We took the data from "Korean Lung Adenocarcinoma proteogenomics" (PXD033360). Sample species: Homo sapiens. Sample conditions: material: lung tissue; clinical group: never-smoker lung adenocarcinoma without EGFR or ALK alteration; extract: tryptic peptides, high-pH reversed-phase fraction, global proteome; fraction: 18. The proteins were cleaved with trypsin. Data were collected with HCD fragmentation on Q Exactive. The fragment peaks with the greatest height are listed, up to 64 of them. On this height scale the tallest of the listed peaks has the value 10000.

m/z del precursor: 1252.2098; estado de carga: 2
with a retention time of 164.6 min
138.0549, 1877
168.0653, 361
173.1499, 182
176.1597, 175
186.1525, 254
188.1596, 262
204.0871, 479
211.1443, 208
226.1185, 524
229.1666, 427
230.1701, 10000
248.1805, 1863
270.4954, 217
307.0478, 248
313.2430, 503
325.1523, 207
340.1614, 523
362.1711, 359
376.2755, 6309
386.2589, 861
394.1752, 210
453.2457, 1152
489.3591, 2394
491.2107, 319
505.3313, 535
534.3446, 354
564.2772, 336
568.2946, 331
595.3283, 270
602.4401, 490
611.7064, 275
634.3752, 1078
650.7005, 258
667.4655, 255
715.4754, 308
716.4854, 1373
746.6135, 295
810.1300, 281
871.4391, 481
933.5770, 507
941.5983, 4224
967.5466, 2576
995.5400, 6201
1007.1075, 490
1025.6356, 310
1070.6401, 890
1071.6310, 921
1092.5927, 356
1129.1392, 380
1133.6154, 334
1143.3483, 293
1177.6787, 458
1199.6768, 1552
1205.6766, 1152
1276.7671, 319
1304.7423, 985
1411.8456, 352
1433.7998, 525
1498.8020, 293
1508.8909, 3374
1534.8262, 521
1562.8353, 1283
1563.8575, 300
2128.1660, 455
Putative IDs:
* VFDEFK(tmt)PLVEEPQNLIK(tmt) | near certain, 99%
Bonds covered: 14 of 16
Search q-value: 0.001
Protein's organism: Homo sapiens
Residues the ladder does not order: V1-F2, P12-Q13
Marked peaks:
138.0549, 1877 = ?
168.0653, 361 = ?
173.1499, 182 = ?
176.1597, 175 = ?
186.1525, 254 = ?
188.1596, 262 = ?
204.0871, 479 = ?
211.1443, 208 = PL internal
226.1185, 524 = PQ internal
229.1666, 427 = ?
230.1701, 10000 = tag ion
248.1805, 1863 = ?
270.4954, 217 = ?
307.0478, 248 = ?
313.2430, 503 = ?
325.1523, 207 = ?
340.1614, 523 = PQN internal
362.1711, 359 = b(3)
376.2755, 6309 = y(1)
386.2589, 861 = ?
394.1752, 210 = ?
453.2457, 1152 = PQNL internal
489.3591, 2394 = y(2)
491.2107, 319 = b(4)
505.3313, 535 = FK(tmt) internal
534.3446, 354 = ?
564.2772, 336 = ?
568.2946, 331 = PLVEE internal
595.3283, 270 = ?
602.4401, 490 = y(3)
611.7064, 275 = ?
634.3752, 1078 = EFK(tmt) internal
650.7005, 258 = ?
667.4655, 255 = K(tmt)PLV internal
715.4754, 308 = FK(tmt)PL internal
716.4854, 1373 = y(4)
746.6135, 295 = ?
810.1300, 281 = ?
871.4391, 481 = ?
933.5770, 507 = y(12)(2+)
941.5983, 4224 = y(6)
967.5466, 2576 = a(6)
995.5400, 6201 = b(6)
1007.1075, 490 = y(13)(2+)
1025.6356, 310 = ?
1070.6401, 890 = y(7)
1071.6310, 921 = y(14)(2+)
1092.5927, 356 = b(7)
1129.1392, 380 = y(15)(2+)
1133.6154, 334 = ?
1143.3483, 293 = ?
1177.6787, 458 = a(8)
1199.6768, 1552 = y(8)
1205.6766, 1152 = b(8)
1276.7671, 319 = ?
1304.7423, 985 = b(9)
1411.8456, 352 = y(10)
1433.7998, 525 = b(10)
1498.8020, 293 = ?
1508.8909, 3374 = y(11)
1534.8262, 521 = a(11)
1562.8353, 1283 = b(11)
1563.8575, 300 = ?
2128.1660, 455 = b(16)